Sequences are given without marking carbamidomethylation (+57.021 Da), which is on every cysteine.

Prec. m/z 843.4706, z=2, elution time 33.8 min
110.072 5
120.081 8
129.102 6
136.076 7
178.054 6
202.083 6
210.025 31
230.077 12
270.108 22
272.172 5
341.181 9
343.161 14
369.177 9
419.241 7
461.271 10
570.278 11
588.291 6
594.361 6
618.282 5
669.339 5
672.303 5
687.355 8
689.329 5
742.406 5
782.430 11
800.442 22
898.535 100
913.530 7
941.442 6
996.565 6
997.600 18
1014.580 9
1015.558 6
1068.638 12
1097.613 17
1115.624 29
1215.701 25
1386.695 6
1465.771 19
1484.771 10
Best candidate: NDLQFAVPGGLIGVGTK (0.90)
Mods: none | Calculated mass: 1684.9148 Da | Precursor error: +7.0 ppm | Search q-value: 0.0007 | Source protein: protein-synthesizing GTPase (ACA1_385380, L8H955) | Position in protein: 337-353 | Species: Acanthamoeba castellanii | Order taken from the database: N1-D2, P8-I12, G13-K17
What each peak is: y10 (898.54) | y13 (1215.70) | y11 (997.60) | b3 (343.16) | y12 (1068.64) | b2 (230.08) | y5 (461.27) | immonium F (120.08) | a2 (202.08) | y1-H2O (129.10) | b6 (689.33) | b5 (618.28) | b6-NH3 (672.30)

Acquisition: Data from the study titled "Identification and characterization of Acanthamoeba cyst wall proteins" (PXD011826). Sampled organism(s): Acanthamoeba castellanii str. Neff. Proteolysis: trypsin.